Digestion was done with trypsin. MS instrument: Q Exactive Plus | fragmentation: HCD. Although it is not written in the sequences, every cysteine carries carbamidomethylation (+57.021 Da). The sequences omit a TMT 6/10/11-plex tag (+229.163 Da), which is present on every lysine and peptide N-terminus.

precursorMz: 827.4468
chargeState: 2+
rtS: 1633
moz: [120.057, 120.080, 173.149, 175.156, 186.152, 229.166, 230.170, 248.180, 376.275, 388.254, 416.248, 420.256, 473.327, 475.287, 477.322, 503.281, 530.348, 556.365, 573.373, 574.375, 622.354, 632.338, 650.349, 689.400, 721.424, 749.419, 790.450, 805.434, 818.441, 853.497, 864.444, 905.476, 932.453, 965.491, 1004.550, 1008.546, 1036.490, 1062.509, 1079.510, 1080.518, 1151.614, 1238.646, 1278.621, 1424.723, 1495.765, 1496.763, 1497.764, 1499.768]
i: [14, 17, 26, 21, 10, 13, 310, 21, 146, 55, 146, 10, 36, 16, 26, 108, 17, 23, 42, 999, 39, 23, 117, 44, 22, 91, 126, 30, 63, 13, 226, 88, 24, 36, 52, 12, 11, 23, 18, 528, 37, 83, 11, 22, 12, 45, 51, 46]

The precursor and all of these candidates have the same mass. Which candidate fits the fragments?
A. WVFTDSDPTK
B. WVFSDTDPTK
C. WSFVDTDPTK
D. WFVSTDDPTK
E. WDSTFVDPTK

C. Matched b and y ions: 9 for A, 13 for B, 17 for C, 11 for D and 9 for E.

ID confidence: 99%
Annotation: 120.08: imm F, 230.17: tag ion, 376.28: y1, 388.25: a1, 416.25: b1, 475.29: a2, 477.32: y2, 503.28: b2, 556.37: y3-H2O, 574.38: y3, 622.35: a3, 632.34: b3-H2O, 650.35: b3, 689.40: y4, 721.42: a4, 749.42: b4, 790.45: y5, 818.44: prec-H2O 2+, 864.44: b5, 905.48: y6, 965.49: b6, 1004.55: y7, 1062.51: b7-H2O, 1080.52: b7, 1151.61: y8, 1238.65: y9, 1278.62: b9